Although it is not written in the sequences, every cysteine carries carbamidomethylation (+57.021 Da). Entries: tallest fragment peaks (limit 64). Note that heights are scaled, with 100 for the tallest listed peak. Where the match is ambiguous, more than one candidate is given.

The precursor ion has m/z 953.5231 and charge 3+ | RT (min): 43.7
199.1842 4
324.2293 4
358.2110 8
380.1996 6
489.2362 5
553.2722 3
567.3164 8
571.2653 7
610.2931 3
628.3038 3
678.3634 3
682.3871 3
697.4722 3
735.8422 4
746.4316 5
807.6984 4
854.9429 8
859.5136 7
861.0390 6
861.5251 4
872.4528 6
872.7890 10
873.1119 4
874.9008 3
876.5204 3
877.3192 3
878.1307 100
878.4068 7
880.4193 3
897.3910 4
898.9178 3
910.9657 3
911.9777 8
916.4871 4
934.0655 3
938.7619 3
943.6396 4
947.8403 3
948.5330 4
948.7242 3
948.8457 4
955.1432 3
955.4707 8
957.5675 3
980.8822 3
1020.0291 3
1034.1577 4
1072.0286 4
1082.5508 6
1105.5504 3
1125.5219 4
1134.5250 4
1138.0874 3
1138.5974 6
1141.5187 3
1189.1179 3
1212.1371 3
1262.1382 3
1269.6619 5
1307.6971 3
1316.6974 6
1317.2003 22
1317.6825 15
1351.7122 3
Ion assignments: 553.27: y4; 610.29: y5; 1141.52: y10; 571.27: y10 2+; 910.97: y16 2+; 1138.09: y20 2+; 1316.70: y23 2+; 878.13: y23 3+; 324.23: b3; 697.47: b6; 859.51: b15 2+; 957.57: b17 2+; 1307.70: y23-H2O 2+; 199.18: a2; 947.84: precursor-NH3 3+; 1138.60: y20 2+ isotope
Proposed sequence: LIPLFINNIINNKPLPVYGDGNYTR
Match confidence: 90%
PTMs: none
Molecular formula: C133H208N34O36
Calculated mass: 2857.5490 Da
Backbone bonds with an ion: 9 of 24
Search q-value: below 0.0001
Measured neutral mass: 2857.547 Da

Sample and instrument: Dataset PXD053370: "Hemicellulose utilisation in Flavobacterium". This one is from Flavobacterium sp. F52. Sample details: strain: DSM2064 (UW101); material: whole cells; medium: minimal A medium with xyloglucan. Digestion enzyme: trypsin. Acquisition instrument: Orbitrap Fusion.